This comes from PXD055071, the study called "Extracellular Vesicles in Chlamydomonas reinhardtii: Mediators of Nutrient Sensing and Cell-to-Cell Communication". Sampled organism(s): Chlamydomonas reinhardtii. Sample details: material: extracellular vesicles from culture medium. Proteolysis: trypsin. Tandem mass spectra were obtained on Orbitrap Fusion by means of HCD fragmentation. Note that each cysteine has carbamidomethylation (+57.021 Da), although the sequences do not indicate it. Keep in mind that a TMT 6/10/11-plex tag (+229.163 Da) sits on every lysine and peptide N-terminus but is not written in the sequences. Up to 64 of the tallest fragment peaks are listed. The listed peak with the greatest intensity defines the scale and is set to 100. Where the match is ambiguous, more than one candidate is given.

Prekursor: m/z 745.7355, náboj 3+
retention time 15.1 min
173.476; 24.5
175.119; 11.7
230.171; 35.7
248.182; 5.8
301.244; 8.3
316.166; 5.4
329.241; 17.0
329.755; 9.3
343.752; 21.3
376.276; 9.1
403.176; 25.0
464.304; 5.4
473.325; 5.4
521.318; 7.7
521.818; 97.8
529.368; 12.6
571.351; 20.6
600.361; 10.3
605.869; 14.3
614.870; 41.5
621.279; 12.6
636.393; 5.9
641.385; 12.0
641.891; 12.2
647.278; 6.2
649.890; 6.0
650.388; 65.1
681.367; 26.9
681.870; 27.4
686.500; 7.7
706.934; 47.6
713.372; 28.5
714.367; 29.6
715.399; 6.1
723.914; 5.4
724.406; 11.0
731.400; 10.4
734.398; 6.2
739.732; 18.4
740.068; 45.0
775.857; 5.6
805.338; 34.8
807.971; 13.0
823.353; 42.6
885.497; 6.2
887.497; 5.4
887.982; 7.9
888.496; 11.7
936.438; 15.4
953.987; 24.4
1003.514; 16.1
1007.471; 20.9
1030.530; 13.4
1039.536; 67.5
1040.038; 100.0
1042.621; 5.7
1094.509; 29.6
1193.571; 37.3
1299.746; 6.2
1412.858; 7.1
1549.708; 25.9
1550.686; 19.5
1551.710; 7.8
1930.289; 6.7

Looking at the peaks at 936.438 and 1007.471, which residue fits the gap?
The two peaks differ by 71.033; this matches alanine (A), residue mass 71.037.

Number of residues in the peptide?
The peptide is 16 residues long.

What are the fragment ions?
y1 175.119, y5 621.279, y6 823.353, y7 936.438, y8 1007.471, y9 1094.509, y10 1193.571, y14 1549.708, y15^2+ 953.987, b1 329.241, b2 686.500, b2^2+ 343.752, b5^2+ 464.304, b6 1042.621, b6^2+ 521.818, b7^2+ 571.351, b8^2+ 614.870, b9 1299.746, b9^2+ 650.388, b10 1412.858, b10^2+ 706.934, b11^2+ 807.971, b12^2+ 887.982, y3-NH3 316.166, y6-H2O 805.338, y6-H2O^2+ 403.176, b8-H2O^2+ 605.869, b9-H2O^2+ 641.385, a1 301.244, parent-H2O^3+ 739.732, parent-NH3^3+ 740.068, intact tag 230.171, b9-H2O^2+ 13C 641.891

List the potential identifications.
1) VKPGSDVSALW[Oxidation]CQTGR: high, 90%

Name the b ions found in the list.
b1, b2, b5, b6, b7, b8, b9, b10, b11 and b12.

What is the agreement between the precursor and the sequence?
m/z (calc) = 745.7367; error = -1.6 ppm.